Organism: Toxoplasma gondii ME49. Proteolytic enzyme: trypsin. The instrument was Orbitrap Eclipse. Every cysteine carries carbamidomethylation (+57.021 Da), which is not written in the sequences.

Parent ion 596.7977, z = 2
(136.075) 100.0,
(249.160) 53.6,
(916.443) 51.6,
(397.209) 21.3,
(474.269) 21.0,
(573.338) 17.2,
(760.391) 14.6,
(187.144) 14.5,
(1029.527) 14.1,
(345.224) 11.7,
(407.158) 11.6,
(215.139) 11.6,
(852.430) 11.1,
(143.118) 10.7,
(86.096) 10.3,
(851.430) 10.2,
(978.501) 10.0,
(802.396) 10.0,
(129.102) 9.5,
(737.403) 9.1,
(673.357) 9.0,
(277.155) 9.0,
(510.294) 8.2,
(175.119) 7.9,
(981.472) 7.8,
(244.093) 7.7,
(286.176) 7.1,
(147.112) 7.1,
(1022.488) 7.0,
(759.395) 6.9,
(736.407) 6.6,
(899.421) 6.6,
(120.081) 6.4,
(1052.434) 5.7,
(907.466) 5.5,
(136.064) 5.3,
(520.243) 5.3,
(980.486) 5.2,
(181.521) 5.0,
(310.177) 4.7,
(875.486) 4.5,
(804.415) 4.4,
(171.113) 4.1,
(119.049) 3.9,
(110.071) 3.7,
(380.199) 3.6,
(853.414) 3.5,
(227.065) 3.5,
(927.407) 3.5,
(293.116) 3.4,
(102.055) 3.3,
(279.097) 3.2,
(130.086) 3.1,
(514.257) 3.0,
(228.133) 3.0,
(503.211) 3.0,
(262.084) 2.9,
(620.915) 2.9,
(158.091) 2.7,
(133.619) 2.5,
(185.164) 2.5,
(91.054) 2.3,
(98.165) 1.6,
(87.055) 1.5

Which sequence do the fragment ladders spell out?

The neutral mass of the precursor (m/z 596.7977, 2+) is 1191.581 Da.

y-ion series, C-terminus onward, starting at 19.018 (water plus a proton):
y1 147.112: +128.094 = K
y2 310.177: +163.065 = Y
y3 397.209: +87.032 = S
y4 510.294: +113.085 = L/I
y5 673.357: +163.063 = Y
y6 802.396: +129.039 = E
y7 916.443: +114.047 = N
y8 1029.527: +113.084 = L/I
From the end of the y ladder to the whole peptide (MH+): 163.06 = Y

b ions: N-terminus first, starting mass one proton (1.007):
b2 277.155: +276.148 = perhaps L/I + Y (order unknown)
b4 520.243: +243.088 = perhaps D + Q, or E + N, or G + W (order unknown)

The matched peptide reads YLNEYISYK and has a calculated mass of 1191.581 Da. These steps cannot tell L from I.

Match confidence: 0.99
Interpreted peaks: 136.075 -> Imm-Y, 249.160 -> a2, 916.443 -> y7, 397.209 -> y3, 1029.527 -> y8, 407.158 -> internal NEY, 86.096 -> Imm-L/I, 802.396 -> y6, 129.102 -> y1-H2O, 673.357 -> y5, 277.155 -> b2, 510.294 -> y4, 244.093 -> internal NE, 147.112 -> y1, 899.421 -> y7-NH3, 520.243 -> b4, 310.177 -> y2, 293.116 -> internal EY, 102.055 -> Imm-E, 130.086 -> y1-NH3, 228.133 -> internal LN, 503.211 -> b4-NH3, 87.055 -> Imm-N